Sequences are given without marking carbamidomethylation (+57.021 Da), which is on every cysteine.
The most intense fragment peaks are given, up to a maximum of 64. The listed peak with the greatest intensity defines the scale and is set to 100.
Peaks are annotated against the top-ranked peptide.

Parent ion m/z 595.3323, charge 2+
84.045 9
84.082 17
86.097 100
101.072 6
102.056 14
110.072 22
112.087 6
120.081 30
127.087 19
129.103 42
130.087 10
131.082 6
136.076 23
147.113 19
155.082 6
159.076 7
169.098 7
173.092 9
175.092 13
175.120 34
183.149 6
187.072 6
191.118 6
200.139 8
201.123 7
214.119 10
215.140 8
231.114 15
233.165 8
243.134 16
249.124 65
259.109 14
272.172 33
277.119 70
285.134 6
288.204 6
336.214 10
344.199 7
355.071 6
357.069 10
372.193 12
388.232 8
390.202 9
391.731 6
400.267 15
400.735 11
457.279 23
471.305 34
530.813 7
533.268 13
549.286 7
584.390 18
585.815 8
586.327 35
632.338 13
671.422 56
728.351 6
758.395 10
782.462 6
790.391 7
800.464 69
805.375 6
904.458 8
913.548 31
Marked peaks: 84.045 imm. E-H2O, 84.082 imm. K-NH3, 86.097 imm. L/I, 102.056 a1, 112.087 imm. R-NH3, 120.081 imm. F, 175.120 y1, 200.139 int(AK), 201.123 int(SL), 215.140 int(IE-CO), 243.134 int(IE), 249.124 a2, 259.109 b2-H2O, 272.172 y2, 277.119 b2, 336.214 y6²⁺, 372.193 b3-H2O, 390.202 b3, 391.731 y7-H2O²⁺, 400.267 y3, 400.735 y7²⁺, 457.279 y8²⁺, 471.305 y4, 530.813 y9²⁺, 584.390 y5, 586.327 prec-H2O²⁺, 671.422 y6, 800.464 y7, 913.548 y8
Rank 1: EFIESLAKPR
Match confidence: confident, 99%
Elemental formula: C54H88N14O16
Matched intensity: 68%
Backbone bonds with an ion: 9 of 9
Source protein: 6-phosphogluconate dehydrogenase, decarboxylating (Esi_0159_0020, D7FLC9)
Residues: 70-79
Protein's organism: Ectocarpus siliculosus
Precursor neutral mass: 1188.650 Da

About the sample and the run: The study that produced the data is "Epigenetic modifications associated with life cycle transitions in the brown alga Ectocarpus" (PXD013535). The specimen is from Ectocarpus siliculosus. Conditions of this sample: strain: Ec32; material: histones from isolated nuclei; extract: acid-extracted histones, SDS-PAGE gel band, protease digest. Digestion: trypsin. Mass spectrometer Q Exactive HF-X, fragmentation HCD.